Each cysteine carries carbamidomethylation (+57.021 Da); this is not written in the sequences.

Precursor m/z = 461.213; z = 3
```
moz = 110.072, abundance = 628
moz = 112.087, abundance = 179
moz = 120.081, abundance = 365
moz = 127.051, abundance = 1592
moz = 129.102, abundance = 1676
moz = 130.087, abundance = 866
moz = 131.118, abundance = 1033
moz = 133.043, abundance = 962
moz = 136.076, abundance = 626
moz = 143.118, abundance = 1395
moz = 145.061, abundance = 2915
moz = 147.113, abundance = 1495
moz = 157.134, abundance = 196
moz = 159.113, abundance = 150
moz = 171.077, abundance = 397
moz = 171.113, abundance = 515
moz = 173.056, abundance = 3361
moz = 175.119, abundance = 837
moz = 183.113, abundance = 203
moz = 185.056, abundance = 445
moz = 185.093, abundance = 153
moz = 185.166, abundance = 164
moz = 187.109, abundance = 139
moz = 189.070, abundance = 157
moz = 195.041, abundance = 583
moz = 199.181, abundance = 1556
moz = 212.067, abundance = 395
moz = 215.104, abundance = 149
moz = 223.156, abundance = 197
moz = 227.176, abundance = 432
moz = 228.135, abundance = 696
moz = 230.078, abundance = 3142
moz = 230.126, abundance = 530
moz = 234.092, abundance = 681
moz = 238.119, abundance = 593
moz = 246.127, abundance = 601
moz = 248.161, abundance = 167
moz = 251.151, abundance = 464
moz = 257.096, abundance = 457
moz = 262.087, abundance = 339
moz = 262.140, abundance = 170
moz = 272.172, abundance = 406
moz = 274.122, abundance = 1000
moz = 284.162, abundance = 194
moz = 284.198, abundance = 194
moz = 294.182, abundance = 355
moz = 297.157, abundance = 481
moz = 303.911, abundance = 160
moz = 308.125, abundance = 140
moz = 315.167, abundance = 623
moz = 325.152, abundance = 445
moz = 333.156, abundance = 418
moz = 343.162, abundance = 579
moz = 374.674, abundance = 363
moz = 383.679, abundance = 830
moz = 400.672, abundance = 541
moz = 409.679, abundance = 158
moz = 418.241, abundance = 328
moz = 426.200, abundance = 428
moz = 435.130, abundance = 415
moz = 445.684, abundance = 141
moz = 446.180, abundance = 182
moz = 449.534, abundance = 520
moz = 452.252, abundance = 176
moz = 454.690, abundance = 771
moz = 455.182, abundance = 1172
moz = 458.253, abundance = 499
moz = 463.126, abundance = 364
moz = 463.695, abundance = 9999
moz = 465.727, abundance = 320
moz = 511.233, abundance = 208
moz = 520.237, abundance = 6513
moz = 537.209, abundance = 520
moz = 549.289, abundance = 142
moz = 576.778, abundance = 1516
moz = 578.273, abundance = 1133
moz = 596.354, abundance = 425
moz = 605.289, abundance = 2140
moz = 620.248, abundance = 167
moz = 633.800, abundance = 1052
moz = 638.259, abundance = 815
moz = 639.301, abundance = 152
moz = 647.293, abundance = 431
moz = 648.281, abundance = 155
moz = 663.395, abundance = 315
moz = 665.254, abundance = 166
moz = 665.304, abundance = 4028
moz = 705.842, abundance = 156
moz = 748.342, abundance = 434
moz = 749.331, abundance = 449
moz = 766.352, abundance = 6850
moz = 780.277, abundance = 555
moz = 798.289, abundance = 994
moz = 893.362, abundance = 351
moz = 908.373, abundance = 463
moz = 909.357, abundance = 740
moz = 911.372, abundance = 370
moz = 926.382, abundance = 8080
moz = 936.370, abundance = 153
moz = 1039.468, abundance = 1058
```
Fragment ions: y1 (147.11), y2 (262.14), y3 (418.24), y4 (578.27), y5 (665.30), y5++ (333.16), y6 (766.35), y6++ (383.68), y7 (926.38), y7++ (463.70), y8 (1039.47), y8++ (520.24), y9++ (576.78), y10++ (605.29), y11++ (633.80), b2 (173.06), b3 (230.08), b4 (343.16), y1-H2O (129.10), y1-NH3 (130.09), y5-H2O (647.29), y5-NH3 (648.28), y6-H2O (748.34), y6-NH3 (749.33), y6-H2O++ (374.67), y7-H2O (908.37), y7-NH3 (909.36), y7-H2O++ (454.69), y7-NH3++ (455.18), y8-H2O++ (511.23), b3-H2O (212.07), b4-H2O (325.15), a2 (145.06), a4 (315.17), int GL-CO (143.12), int GL (171.11), int LI-CO (199.18), int LI (227.18), int GGL (228.14), int CT-CO (234.09), int IC-CO (246.13), int CT (262.09), int IC (274.12), int GLI (284.20), immonium R-NH3 (112.09), immonium C(cam) (133.04)
Likeliest peptide: DGGLICTSCRDK [99%]
Modified residues: only the fixed ones; Elemental formula: C53H92N18O21S2; Share of listed intensity explained: 78%; Backbone bonds with an ion: 11 of 11; Source protein: Coronin-1A (CORO1A, P31146); Residues: 187-198; Protein's organism: Homo sapiens; Precursor neutral mass: 1380.617 Da; Order taken from the database: none

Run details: Organism of origin: Homo sapiens. Recorded for this sample: material: stimulated saliva; extract: LysC and trypsin digest; method: nano-LC C18 reversed phase, Q Exactive HF, top12 DDA HCD. Digestion: trypsin. Fragmentation method: HCD.